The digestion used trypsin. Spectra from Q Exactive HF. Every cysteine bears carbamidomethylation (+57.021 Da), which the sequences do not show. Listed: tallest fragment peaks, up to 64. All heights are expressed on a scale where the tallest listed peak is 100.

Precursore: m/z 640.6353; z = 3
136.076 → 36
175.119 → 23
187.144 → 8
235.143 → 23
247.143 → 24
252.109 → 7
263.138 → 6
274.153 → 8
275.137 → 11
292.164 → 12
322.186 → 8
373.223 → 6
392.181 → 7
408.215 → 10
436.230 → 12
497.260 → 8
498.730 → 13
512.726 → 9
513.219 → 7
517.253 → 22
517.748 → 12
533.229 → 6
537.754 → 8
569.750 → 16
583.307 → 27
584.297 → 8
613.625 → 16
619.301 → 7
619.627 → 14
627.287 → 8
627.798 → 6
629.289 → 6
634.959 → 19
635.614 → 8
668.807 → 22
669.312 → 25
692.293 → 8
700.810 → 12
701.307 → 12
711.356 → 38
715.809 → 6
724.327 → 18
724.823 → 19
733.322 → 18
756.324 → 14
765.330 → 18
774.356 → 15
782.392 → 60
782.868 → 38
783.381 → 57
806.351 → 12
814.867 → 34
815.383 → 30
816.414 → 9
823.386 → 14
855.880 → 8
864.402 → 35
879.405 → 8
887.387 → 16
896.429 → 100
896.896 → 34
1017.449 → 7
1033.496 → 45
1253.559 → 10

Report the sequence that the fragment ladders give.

The 3+ precursor ion, m/z 640.6353, has neutral mass 1918.884 Da.

In the y series, reading runs from the C-terminus and begins at water plus a proton (19.018):
y1 175.119: +156.101 = R
y2 322.186: +147.067 = F
y3 436.230: +114.044 = N
y4 583.307: +147.077 = F
y5 711.356: +128.049 = Q
y6 782.392: +71.036 = A
y7 896.429: +114.037 = N
y8 1033.496: +137.067 = H
MH+ - last y ion: 886.40 = an unread stretch

b series from the N-terminal end, starting value H+ (1.007):
b2 292.164: +291.157 = maybe K + Y; order not shown
b? 724.327: +432.163 = an unread stretch
b? 887.387: +163.060 = Y

These steps get as far as {291.157}{432.163}YHNAQFNFR, leaving the gaps open.

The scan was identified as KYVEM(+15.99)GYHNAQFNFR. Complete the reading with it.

KY weighs 291.158, for the gap of 291.157.
VEM(+15.99)G weighs 432.168, for the gap of 432.163.
Total: 1918.878 Da calculated, 1918.884 Da from the precursor.

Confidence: 99%
What each peak is: 136.076 = Y immonium, 175.119 = y1, 235.143 = int(YV-28), 252.109 = int(HN), 263.138 = int(YV), 274.153 = b2-18, 275.137 = b2-17, 292.164 = b2, 322.186 = y2, 373.223 = b3-18, 392.181 = int(YVE), 436.230 = y3, 512.726 = b8^2, 517.253 = y8^2, 569.750 = b9^2, 583.307 = y4, 619.301 = parent-64^3, 627.287 = y10^2, 634.959 = parent-17^3, 668.807 = y11-64^2, 669.312 = b11^2, 692.293 = y11-17^2, 700.810 = y11^2, 701.307 = y11^2 iso1, 711.356 = y5, 724.327 = b6, 756.324 = y12-18^2, 765.330 = y12^2, 782.392 = y6, 782.868 = y13-64^2, 806.351 = y13-17^2, 814.867 = y13^2, 864.402 = b14-18^2, 879.405 = y7-17, 887.387 = b7, 896.429 = y7, 1033.496 = y8, 1253.559 = y10